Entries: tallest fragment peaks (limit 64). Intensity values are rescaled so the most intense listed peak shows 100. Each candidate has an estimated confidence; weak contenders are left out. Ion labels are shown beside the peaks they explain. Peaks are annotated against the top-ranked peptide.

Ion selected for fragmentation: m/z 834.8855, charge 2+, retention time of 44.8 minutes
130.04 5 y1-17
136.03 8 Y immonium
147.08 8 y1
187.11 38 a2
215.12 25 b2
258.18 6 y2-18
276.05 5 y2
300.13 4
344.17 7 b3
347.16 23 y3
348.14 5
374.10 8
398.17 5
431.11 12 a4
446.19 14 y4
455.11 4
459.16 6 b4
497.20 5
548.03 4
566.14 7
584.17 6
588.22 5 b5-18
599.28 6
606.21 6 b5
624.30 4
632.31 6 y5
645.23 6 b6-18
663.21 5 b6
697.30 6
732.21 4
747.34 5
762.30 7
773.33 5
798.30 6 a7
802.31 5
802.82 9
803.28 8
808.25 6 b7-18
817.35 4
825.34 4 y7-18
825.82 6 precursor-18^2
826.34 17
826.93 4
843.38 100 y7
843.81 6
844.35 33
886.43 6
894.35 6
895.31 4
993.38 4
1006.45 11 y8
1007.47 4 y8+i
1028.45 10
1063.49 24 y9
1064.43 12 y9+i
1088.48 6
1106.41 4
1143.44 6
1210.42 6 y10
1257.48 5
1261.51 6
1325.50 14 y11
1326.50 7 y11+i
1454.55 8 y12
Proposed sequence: TLEDM[Oxidation]GYPNWVAEK
Certainty: very strong
Modified residues: oxidation on M5 | Theoretical neutral mass: 1667.7501 Da | Matched intensity: 63% | Bond coverage: 11 of 13 | Order not shown by the fragments: T1-L2, P8-N9

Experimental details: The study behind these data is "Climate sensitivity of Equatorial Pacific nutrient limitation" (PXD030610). The protease used was trypsin. MS/MS acquired on Orbitrap Fusion. Fragment m/z values are accurate only to about 0.5.